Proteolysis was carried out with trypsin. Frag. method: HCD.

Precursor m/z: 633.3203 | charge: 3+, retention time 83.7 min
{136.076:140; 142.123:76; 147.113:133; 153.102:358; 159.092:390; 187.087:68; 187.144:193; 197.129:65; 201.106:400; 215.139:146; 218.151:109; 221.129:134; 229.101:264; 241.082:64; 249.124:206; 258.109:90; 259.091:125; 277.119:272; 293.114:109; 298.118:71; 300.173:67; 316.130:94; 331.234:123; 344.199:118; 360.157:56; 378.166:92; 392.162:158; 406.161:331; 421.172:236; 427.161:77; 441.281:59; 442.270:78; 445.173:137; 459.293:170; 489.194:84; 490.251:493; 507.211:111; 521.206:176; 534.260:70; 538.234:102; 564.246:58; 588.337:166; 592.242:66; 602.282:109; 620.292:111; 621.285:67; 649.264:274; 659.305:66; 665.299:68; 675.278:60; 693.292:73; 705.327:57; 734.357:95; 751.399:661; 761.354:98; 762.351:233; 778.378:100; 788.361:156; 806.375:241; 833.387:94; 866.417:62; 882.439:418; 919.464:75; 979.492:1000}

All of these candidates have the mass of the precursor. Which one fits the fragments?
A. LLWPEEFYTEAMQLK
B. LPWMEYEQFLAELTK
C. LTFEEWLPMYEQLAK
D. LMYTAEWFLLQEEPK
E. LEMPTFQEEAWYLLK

Option: C; peptide: LTFEEWLPMYEQLAK. b and y ions matched in the spectrum: 1 for A, 1 for B, 13 for C, 1 for D and 2 for E.

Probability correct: 0.99
Fragment annotation:
- 136.076: Y immonium
- 147.113: y1
- 159.092: W immonium
- 187.144: a2
- 197.129: b2-18
- 201.106: int PM-28
- 215.139: b2
- 218.151: y2
- 221.129: int TF-28
- 229.101: int PM
- 241.082: int EE-18
- 249.124: int TF
- 258.109: int EQ
- 259.091: int EE
- 277.119: int FE
- 293.114: int YE
- 298.118: int EW-18
- 300.173: int WL
- 316.130: int EW
- 331.234: y3
- 344.199: b3-18
- 360.157: int TFE-18
- 378.166: int TFE
- 392.162: int PMY
- 406.161: int FEE
- 421.172: int YEQ
- 427.161: int EEW-18
- 441.281: y4-18
- 442.270: y4-17
- 445.173: int EEW
- 459.293: y4
- 490.251: y8^2+
- 507.211: int TFEE
- 521.206: int PMYE
- 534.260: int YEQL
- 588.337: y5
- 592.242: int FEEW
- 602.282: b5-18
- 620.292: b5
- 649.264: int PMYEQ
- 751.399: y6
- 762.351: int PMYEQL
- 778.378: a6
- 788.361: b6-18
- 806.375: b6
- 882.439: y7
- 919.464: b7
- 979.492: y8